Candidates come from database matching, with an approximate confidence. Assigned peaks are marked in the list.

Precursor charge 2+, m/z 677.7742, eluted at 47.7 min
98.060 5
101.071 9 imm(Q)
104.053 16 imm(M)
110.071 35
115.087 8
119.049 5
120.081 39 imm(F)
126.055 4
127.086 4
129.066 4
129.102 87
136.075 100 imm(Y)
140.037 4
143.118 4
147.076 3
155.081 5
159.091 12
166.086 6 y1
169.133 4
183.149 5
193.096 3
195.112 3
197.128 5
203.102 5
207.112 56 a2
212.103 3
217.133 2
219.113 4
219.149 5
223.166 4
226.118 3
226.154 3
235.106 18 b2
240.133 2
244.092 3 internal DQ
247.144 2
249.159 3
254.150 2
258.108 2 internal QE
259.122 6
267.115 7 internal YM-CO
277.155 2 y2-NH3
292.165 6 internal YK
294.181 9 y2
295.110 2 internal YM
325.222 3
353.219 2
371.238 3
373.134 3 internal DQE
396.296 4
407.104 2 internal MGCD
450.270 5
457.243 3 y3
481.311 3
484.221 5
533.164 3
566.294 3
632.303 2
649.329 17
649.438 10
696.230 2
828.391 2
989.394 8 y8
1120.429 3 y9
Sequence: AYMGCDQEYKF (confidence 99%)
Modified residues: none
Monoisotopic mass: 1353.5370 Da
Error: -2.3 ppm
Share of listed intensity explained: 49%
Bonds covered: 5 of 10
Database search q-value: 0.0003
Protein match: U5 small nuclear ribonucleoprotein 200 kDa helicase (SNRNP200, O75643)
Taxon: Homo sapiens
Residues whose order the peaks leave open: A1-Y2, G4-E8

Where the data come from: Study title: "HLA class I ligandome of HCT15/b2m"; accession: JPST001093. The biological source of the sample is Homo sapiens. The analysis was done without digesting the sample with a protease. For these measurements the instrument was Q Exactive.